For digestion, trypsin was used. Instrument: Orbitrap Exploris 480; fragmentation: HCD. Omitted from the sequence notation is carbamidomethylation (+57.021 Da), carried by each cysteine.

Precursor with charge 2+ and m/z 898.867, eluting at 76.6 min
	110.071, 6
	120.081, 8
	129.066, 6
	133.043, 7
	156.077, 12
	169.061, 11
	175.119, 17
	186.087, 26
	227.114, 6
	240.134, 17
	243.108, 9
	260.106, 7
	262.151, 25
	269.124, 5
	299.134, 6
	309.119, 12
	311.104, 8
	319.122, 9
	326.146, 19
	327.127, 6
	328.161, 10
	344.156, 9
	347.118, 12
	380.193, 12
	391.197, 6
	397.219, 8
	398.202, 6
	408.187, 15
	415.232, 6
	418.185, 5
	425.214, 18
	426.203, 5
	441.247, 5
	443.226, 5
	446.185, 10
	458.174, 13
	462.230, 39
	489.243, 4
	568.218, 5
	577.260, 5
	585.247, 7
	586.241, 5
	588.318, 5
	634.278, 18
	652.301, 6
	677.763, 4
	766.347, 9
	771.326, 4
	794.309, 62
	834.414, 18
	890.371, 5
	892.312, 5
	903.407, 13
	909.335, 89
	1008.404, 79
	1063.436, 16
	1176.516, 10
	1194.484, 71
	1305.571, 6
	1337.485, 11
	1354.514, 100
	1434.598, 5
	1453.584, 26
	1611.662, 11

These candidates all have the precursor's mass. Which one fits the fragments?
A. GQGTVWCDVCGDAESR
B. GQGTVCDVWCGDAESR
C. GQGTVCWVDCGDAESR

C = GQGTVCWVDCGDAESR. In terms of matched b and y ions, the counts are 16 for A, 16 for B and 18 for C.

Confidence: almost certain
Matched peaks: imm(C(cam)) = 133.04, b2-NH3 = 169.06, y1 = 175.12, b2 = 186.09, b3 = 243.11, int(VC) = 260.11, y2 = 262.15, int(CW-CO) = 319.12, b4-H2O = 326.15, b4-NH3 = 327.13, b4 = 344.16, int(CW) = 347.12, y3 = 391.20, a5 = 415.23, b5-H2O = 425.21, b5-NH3 = 426.20, b5 = 443.23, int(VCW) = 446.19, y4 = 462.23, y5 = 577.26, b6-H2O = 585.25, y6 = 634.28, y11^2 = 677.76, b7-H2O = 771.33, y7 = 794.31, y8-NH3 = 892.31, y8 = 909.34, y9 = 1008.40, y10 = 1194.48, y11-NH3 = 1337.49, y11 = 1354.51, y12 = 1453.58, y14 = 1611.66